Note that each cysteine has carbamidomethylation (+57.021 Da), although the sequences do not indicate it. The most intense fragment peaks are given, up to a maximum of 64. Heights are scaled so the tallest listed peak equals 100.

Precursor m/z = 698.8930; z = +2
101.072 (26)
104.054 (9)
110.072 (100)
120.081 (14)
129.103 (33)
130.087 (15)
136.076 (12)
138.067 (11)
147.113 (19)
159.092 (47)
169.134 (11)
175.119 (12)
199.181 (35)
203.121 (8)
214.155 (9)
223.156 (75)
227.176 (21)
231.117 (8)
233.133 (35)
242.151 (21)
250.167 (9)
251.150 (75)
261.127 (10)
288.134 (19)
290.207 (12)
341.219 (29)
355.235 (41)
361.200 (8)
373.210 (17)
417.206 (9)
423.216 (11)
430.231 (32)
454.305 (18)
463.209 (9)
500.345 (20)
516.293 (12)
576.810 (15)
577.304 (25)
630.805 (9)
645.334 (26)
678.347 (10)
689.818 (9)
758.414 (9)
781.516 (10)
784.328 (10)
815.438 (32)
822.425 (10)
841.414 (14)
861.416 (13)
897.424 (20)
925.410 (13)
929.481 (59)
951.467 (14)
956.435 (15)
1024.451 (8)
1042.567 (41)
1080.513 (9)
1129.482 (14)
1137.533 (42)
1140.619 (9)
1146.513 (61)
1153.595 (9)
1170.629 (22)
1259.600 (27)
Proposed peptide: IIQINGIEVQNR
Confidence: 90%
Competing matches: n/a
Modified residues: none
Chemical formula: C60H105N19O19
Calculated mass: 1395.7834 Da
Explained intensity: 27%
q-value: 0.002
Annotation:
m/z 101.07: Imm-Q
m/z 175.12: y1
m/z 199.18: a2
m/z 227.18: b2
m/z 355.24: b3
m/z 516.29: y4
m/z 576.81: y10-H2O++
m/z 577.30: y10-NH3++
m/z 645.33: y5
m/z 758.41: y6
m/z 815.44: y7
m/z 929.48: y8
m/z 1042.57: y9
m/z 1153.60: y10-NH3
m/z 1170.63: y10

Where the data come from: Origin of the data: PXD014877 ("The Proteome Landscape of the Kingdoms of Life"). The sample: organism: Gallus gallus; fraction: high-pH fraction 7. Proteolysis was carried out with trypsin. For these measurements the instrument was Q Exactive and fragmentation was done by HCD.